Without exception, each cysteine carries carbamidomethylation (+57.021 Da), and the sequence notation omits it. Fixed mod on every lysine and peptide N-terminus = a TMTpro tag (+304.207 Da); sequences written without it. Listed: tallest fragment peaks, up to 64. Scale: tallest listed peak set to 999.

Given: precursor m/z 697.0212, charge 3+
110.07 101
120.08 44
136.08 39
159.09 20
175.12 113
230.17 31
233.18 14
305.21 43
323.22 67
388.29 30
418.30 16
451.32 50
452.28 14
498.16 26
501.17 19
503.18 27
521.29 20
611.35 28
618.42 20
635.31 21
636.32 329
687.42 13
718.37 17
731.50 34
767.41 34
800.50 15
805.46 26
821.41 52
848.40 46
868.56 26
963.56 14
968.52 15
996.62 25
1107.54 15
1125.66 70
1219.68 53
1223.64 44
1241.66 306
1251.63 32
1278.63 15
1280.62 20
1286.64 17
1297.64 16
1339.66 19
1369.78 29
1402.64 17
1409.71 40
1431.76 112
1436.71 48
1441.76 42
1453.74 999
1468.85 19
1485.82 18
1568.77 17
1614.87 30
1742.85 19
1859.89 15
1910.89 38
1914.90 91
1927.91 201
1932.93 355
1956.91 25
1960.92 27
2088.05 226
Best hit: SEDPDQQYLILNTAR + a sodium ion in place of a proton (+21.982 Da) (site open) [very likely]
Assignments: 136.08 -> immonium Y; 175.12 -> y1; 305.21 -> cleaved tag; 521.29 -> b2; 636.32 -> b3; 687.42 -> y6; 718.37 -> y12-H2O(2+); 800.50 -> y7; 963.56 -> y8; 1219.68 -> y10; 1339.66 -> y11-NH3; 1402.64 -> b9; 1436.71 -> y12-NH3; 1453.74 -> y12; 1568.77 -> y13; 1742.85 -> b12

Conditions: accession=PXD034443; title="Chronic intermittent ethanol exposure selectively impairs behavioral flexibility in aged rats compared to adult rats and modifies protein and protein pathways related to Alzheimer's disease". The material is from Rattus norvegicus. Recorded for this sample: material: hippocampus; time: young adult (8 weeks old at start); tmt mix: ethanol gavage and water gavage rats; fraction: 15. Protein digestion was performed with trypsin. The experiment used Q Exactive HF as its mass spectrometer.